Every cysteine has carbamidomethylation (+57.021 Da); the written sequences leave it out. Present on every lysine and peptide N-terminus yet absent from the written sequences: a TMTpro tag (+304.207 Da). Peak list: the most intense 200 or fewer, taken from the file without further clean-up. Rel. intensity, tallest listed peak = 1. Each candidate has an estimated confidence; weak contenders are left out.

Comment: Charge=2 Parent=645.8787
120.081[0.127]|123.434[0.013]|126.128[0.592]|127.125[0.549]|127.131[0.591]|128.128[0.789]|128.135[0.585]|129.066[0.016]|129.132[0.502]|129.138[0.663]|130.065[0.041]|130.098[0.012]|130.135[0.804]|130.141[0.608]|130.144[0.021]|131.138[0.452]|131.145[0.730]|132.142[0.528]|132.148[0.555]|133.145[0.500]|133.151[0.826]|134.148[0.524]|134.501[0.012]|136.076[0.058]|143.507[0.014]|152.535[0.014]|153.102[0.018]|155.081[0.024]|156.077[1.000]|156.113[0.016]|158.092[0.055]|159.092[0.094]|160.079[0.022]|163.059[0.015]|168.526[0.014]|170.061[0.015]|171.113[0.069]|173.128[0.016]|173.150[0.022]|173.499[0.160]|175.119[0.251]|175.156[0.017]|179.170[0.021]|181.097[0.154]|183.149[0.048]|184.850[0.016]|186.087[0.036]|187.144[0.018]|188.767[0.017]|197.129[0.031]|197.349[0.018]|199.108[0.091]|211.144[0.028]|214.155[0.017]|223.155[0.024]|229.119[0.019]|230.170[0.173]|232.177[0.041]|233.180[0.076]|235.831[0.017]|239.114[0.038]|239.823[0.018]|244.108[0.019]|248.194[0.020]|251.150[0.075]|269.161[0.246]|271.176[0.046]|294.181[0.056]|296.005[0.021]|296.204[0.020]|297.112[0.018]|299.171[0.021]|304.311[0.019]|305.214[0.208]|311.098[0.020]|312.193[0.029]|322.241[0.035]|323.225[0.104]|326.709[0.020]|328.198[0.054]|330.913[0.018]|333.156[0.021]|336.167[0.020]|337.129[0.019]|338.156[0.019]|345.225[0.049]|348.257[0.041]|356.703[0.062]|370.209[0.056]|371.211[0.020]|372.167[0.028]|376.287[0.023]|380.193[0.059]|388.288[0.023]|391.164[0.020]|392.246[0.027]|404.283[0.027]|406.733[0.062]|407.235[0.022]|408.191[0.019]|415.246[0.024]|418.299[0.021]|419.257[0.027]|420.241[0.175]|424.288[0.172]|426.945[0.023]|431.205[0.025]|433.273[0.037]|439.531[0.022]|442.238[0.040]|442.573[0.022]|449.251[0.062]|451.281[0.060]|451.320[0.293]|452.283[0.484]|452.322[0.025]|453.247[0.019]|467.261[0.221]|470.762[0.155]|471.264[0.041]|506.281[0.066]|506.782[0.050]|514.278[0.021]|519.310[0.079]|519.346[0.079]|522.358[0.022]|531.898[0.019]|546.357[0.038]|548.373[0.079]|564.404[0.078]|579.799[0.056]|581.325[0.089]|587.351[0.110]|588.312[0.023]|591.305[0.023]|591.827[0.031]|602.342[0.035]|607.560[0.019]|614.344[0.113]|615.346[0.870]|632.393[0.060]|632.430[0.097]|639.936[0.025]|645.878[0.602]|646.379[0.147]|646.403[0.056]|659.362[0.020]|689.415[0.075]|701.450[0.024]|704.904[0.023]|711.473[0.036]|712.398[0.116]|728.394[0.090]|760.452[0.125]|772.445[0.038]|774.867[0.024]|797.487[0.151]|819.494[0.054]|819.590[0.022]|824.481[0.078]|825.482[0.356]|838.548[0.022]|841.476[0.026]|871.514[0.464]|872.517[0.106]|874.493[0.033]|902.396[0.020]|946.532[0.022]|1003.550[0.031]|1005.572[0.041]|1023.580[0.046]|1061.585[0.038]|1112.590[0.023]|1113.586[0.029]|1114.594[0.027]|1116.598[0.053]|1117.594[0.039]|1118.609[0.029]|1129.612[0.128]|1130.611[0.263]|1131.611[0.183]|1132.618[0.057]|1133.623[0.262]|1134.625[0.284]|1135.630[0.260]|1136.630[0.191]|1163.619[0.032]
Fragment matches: 175.119 is y1 +R, 345.225 is y3 +GL, 602.342 is y5 +AW, 659.362 is y6 +G, 772.445 is y7 +L, 871.514 is y8 +V, 420.241 is b1 +D, 519.310 is b2 +V, 632.393 is b3 +L, 689.415 is b4 +G, 760.452 is b5 +A, 946.532 is b6 +W, 1003.550 is b7 +G, 158.092 is y1-NH3, 271.176 is y2-NH3, 328.198 is y3-NH3, 514.278 is y4-NH3, 392.246 is a1, 645.878 is prec 2+, 159.092 is imm(W), 305.214 is cleaved tag, 126.128 is reporter ion, 127.125 is reporter ion, 127.131 is reporter ion, 128.128 is reporter ion, 128.135 is reporter ion, 129.132 is reporter ion, 129.138 is reporter ion, 130.135 is reporter ion, 130.141 is reporter ion, 130.144 is reporter ion, 131.138 is reporter ion, 131.145 is reporter ion, 132.142 is reporter ion, 132.148 is reporter ion, 133.145 is reporter ion, 133.151 is reporter ion, 134.148 is reporter ion, 646.379 is prec 2+ 13C, 872.517 is y8 13C
Shortlist:
#1 DVLGAWGLR (prob. 99%)
Chemical formula: C53[13C]7H96N14[15N]2O15
Mass error: +0.9 ppm
Share of listed intensity explained: 54%
Bond coverage: 8 of 8
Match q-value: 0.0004
Protein: Dendrin (Ddn, P50617)
Protein positions: 280-288
Taxon: Rattus norvegicus
Stretches of unproven order: none

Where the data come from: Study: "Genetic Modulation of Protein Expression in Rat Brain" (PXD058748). organism=Rattus norvegicus. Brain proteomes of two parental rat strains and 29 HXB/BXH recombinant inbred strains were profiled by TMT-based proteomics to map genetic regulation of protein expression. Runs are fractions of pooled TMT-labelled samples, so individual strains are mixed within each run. Experimental condition: material: whole brain. Proteolysis: trypsin. Acquisition details: instrument Orbitrap Fusion, fragmentation HCD.